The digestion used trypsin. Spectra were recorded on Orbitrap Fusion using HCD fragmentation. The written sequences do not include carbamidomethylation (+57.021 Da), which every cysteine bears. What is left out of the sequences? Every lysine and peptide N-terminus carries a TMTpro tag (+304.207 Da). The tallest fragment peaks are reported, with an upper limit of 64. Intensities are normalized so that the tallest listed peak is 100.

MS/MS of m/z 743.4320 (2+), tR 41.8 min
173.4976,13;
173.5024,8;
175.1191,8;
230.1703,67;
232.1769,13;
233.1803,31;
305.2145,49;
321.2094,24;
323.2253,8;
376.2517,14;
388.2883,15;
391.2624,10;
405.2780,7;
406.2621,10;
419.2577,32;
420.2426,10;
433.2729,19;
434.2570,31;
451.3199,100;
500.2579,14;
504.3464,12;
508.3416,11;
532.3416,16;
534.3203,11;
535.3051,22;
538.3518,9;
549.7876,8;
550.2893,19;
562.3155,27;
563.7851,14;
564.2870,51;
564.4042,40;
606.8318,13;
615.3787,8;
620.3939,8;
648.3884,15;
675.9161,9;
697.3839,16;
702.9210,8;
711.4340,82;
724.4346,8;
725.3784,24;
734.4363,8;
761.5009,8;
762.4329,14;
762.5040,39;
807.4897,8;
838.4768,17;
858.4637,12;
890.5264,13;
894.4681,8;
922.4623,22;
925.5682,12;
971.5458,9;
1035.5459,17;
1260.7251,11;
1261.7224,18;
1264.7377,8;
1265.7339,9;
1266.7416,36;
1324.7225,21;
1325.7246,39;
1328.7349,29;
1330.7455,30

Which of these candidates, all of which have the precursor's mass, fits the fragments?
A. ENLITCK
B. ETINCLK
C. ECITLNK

Selected: B, ETINCLK. b and y ions matched: 3 for A, 10 for B and 3 for C.

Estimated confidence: confident
What each peak is:
451.3199	y1 +K
564.4042	y2 +L
724.4346	y3 +C
838.4768	y4 +N
434.2570	b1 +E
535.3051	b2 +T
648.3884	b3 +I
762.4329	b4 +N
922.4623	b5 +C
1035.5459	b6 +L
406.2621	a1
620.3939	a3
734.4363	a4
894.4681	a5
305.2145	intact tag